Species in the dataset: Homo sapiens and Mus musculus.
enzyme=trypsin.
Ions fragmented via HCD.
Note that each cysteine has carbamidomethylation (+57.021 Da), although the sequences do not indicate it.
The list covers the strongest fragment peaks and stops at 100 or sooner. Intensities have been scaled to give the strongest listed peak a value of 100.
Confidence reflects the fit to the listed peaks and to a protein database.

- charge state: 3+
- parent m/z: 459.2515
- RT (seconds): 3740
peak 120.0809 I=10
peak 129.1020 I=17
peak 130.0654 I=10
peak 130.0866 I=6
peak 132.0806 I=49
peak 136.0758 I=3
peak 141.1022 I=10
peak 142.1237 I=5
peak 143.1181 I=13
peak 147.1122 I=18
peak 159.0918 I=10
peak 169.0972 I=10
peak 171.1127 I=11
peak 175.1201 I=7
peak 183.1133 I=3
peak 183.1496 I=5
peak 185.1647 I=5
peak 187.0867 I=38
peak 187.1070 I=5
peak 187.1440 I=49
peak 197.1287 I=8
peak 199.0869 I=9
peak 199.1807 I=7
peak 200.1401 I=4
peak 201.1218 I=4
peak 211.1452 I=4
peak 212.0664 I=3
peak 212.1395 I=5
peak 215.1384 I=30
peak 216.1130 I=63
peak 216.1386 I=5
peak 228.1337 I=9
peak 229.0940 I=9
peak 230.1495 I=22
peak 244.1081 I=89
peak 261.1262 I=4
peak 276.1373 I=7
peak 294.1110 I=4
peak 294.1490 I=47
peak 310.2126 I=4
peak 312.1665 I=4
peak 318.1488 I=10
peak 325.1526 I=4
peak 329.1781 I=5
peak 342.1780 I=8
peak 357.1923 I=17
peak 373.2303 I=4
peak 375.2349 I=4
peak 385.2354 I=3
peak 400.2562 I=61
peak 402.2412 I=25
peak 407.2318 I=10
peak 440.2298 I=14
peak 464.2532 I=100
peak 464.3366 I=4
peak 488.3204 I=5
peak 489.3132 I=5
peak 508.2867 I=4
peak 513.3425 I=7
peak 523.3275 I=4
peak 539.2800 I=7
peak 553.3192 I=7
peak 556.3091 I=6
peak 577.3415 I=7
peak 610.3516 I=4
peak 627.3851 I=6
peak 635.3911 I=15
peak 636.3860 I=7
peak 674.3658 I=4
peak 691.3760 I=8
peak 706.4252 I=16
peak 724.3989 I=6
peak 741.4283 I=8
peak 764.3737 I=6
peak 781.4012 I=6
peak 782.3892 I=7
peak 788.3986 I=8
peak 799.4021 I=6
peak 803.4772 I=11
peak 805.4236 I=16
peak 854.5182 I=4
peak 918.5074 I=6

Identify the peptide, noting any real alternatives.
GWLTINNIGIM(ox)K, almost certain, 99%

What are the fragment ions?
- y1-18, 129.1020
- y1-17, 130.0866
- int(IG-28), 143.1181
- y1, 147.1122
- imm. W, 159.0918
- int(IG), 171.1127
- int(LT-28), 187.1440
- int(LT-18), 197.1287
- int(IN-28), 200.1401
- int(LT), 215.1384
- a2, 216.1130
- int(IN), 228.1337
- int(NN), 229.0940
- y2-64, 230.1495
- b2, 244.1081
- int(IM(ox)), 261.1262
- y2-18, 276.1373
- y2, 294.1490
- int(GIM(ox)), 318.1488
- int(INN), 342.1780
- b3, 357.1923
- y4-64, 400.2562
- y3, 407.2318
- b4-18, 440.2298
- y4, 464.2532
- y5-64, 513.3425
- y5, 577.3415
- y6-64, 627.3851
- y6, 691.3760
- y7-64, 741.4283
- b7-18, 781.4012
- b7-17, 782.3892
- y7-17, 788.3986
- b7, 799.4021
- y7, 805.4236
- y8, 918.5074

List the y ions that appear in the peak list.
y1, y2, y3, y4, y5, y6, y7 and y8.